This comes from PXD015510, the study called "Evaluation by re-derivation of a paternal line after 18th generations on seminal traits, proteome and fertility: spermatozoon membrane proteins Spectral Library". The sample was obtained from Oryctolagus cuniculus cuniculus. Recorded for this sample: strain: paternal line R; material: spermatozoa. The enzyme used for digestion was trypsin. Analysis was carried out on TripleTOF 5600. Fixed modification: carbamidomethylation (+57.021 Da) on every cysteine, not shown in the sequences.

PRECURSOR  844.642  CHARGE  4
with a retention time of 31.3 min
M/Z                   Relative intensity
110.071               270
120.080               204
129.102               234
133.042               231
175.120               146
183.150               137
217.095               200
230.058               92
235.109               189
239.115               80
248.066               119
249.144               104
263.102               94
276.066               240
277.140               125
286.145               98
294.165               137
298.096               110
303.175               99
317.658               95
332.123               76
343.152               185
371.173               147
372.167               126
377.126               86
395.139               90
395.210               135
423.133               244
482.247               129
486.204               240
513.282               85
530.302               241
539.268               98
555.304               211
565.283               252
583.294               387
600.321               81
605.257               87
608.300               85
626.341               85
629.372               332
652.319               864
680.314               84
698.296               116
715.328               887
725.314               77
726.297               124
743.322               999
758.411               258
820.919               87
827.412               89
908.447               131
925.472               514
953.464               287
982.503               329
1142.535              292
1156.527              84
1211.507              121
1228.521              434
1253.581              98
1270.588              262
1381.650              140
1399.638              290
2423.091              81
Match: RHTSTCPLCDFCSLKLEQCHSEVNLQR, 99%
Molecular formula: C138H223N45O46S4
Calculated monoisotopic mass: 3374.5377 Da
Intensity explained: 74%
Bond coverage: 17 of 26
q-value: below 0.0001
Organism: Oryctolagus cuniculus
Order taken from the database: R1-H2, P7-L8, C9-D10, F11-L14, K15-L16, H20-S21, N24-L25
Fragment assignments:
110.071 → immonium H
120.080 → immonium F
133.042 → immonium C(cam)
175.120 → y1
235.109 → int DF-CO
239.115 → int HT
263.102 → int DF
276.066 → int CD
277.140 → b2-NH3
294.165 → b2
298.096 → int CH
303.175 → y2
371.173 → int CPL
372.167 → b6 2+
377.126 → int FCS-H2O
395.139 → int FCS
395.210 → b3
423.133 → int CDF
482.247 → b4
486.204 → int PLCD
513.282 → y4-NH3
530.302 → y4
565.283 → b5-H2O
583.294 → b5
629.372 → y5
715.328 → a6
725.314 → b6-H2O
726.297 → b6-NH3
743.322 → b6
758.411 → y6
820.919 → y13 2+
925.472 → a8
953.464 → b8
982.503 → y8
1142.535 → y9
1211.507 → b10-NH3
1228.521 → b10
1253.581 → y10-NH3
1270.588 → y10
1381.650 → y11-H2O
1399.638 → y11
2423.091 → y19